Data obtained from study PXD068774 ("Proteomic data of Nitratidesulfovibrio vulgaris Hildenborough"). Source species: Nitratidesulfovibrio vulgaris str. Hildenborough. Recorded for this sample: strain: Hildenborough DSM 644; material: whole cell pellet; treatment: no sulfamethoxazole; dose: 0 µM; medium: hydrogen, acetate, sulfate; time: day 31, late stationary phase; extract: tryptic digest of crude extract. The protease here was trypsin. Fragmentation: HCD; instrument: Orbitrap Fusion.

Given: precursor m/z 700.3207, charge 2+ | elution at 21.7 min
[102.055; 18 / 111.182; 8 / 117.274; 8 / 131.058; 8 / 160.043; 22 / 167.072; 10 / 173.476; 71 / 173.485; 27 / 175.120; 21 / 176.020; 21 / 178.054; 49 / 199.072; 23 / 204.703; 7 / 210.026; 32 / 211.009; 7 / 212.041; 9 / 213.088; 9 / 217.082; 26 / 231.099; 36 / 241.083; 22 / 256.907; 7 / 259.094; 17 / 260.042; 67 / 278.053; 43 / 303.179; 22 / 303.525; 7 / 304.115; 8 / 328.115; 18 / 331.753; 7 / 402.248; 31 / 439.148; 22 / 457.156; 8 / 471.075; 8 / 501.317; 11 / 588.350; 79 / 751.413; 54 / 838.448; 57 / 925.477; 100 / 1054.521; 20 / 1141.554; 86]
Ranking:
  EESESSYSVVQR (prob. 99%)
Modified residues: none | Elemental formula: C57H90N16O25 | Theoretical neutral mass: 1398.6263 Da | Error: +0.4 ppm | Backbone bonds with an ion: 10 of 11 | Organism: Nitratidesulfovibrio vulgaris | Measured neutral mass: 1398.627 Da | Stretches of unproven order: none
Fragment annotation: 102.06 a(1) | 175.12 y(1) | 199.07 int ES-18 | 217.08 int ES | 231.10 a(2) | 241.08 b(2)-18 | 259.09 b(2) | 303.18 y(2) | 304.12 int SES | 328.12 b(3)-18 | 402.25 y(3) | 457.16 b(4)-18 | 501.32 y(4) | 588.35 y(5) | 751.41 y(6) | 838.45 y(7) | 925.48 y(8) | 1054.52 y(9) | 1141.55 y(10)